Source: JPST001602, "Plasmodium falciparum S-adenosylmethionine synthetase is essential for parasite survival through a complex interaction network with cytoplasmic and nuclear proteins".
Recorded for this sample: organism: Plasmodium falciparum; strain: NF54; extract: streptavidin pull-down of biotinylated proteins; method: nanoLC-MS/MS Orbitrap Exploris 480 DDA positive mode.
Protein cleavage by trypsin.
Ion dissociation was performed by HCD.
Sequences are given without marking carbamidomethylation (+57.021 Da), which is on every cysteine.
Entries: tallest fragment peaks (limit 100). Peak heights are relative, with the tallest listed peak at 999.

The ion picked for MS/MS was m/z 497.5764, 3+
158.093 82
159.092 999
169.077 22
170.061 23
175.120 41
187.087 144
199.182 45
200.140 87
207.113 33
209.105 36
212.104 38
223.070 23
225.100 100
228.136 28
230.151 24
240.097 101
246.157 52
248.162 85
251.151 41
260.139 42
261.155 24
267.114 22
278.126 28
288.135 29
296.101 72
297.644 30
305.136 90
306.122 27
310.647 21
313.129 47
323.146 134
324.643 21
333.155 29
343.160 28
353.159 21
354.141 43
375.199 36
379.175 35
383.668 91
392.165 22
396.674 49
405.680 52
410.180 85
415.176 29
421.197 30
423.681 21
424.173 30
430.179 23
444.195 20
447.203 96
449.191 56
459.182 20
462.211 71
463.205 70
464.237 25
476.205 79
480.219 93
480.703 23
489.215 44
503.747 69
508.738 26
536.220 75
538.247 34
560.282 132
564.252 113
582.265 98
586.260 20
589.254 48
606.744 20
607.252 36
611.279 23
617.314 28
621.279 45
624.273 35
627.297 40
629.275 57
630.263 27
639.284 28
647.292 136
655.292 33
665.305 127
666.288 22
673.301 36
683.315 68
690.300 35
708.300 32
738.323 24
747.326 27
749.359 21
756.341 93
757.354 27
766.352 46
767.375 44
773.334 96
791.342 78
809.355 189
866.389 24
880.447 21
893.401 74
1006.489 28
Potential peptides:
1) EQNILHEYSETK (90%)
Modified residues: none
Chemical formula: C64H99N17O24
Calculated monoisotopic mass: 1489.7049 Da
Precursor error: +1.7 ppm
Share of listed intensity explained: 14%
Bonds covered: 8 of 11
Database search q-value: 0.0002
Residues the ladder does not order: E1-Q2, S9-E10, T11-K12
Labelled peaks:
y2-H2O	230.15
b2-H2O	240.10
y2	248.16
b3-H2O	354.14
y7^2	447.20
y4	464.24
y8^2	503.75
y9^2	560.28
y10^2	617.31
y5	627.30
y6-H2O	738.32
y6	756.34
y7	893.40
y8	1006.49